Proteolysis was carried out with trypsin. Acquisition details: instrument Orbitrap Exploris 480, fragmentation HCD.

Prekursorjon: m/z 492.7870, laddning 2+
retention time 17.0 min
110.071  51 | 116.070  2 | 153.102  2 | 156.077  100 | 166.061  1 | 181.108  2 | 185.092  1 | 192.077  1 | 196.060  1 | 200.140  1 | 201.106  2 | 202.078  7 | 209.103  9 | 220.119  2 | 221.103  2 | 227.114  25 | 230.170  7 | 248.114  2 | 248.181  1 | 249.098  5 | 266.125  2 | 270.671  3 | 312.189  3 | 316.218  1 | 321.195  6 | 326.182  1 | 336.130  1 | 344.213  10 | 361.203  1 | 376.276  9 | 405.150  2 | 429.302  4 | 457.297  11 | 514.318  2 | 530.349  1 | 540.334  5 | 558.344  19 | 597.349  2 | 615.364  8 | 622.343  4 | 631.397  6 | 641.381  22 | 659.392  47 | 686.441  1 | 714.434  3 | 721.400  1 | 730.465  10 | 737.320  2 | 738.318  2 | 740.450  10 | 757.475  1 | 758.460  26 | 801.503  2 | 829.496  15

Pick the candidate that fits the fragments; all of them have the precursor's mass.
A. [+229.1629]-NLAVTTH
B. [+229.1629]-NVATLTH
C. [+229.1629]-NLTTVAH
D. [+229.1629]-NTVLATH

C
Match counts for b and y ions: 4 for A, 5 for B, 9 for C and 3 for D.

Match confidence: high, 99%
Peak assignments: 110.071 H immonium; 156.077 y1; 209.103 y2-H2O; 227.114 y2; 230.170 whole tag; 316.218 a1; 326.182 y3; 344.213 b1; 429.302 a2; 457.297 b2; 530.349 a3; 540.334 b3-H2O; 558.344 b3; 631.397 a4; 641.381 b4-H2O; 659.392 b4; 730.465 a5; 740.450 b5-H2O; 758.460 b5; 801.503 a6; 829.496 b6